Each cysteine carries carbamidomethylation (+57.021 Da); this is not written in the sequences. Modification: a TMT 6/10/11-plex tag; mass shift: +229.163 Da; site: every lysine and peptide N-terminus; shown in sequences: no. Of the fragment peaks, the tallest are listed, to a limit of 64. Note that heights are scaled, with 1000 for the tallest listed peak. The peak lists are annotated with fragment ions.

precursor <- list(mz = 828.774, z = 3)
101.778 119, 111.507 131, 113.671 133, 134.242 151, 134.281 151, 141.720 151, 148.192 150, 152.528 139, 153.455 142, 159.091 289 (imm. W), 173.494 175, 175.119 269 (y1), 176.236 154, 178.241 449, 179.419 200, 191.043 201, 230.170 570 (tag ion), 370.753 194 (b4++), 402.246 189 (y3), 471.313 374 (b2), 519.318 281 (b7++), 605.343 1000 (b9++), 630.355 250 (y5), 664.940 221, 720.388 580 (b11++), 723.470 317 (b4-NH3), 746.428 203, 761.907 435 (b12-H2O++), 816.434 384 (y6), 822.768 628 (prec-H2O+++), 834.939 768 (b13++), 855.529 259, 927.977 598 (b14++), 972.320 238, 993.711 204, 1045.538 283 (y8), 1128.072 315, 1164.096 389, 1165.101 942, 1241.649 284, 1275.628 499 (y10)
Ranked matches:
  LQIRPAEGDTETQWVEVQR [99%]
Mods: only the fixed ones
Molecular formula: C105[13C]4H175N30[15N]O35
Calculated monoisotopic mass: 2483.2971 Da
Bond coverage: 9 of 18
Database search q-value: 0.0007
Source protein: D-aminoacyl-tRNA deacylase (DTD2, A0ABI7ZEC3)
Position in protein: 22-40
Precursor neutral mass: 2483.300 Da

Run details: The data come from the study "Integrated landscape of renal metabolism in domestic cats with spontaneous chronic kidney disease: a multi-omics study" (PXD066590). Species sampled: Felis catus. Sample conditions: material: kidney medulla. Digested with trypsin. Instrument for these spectra: Orbitrap Fusion Lumos.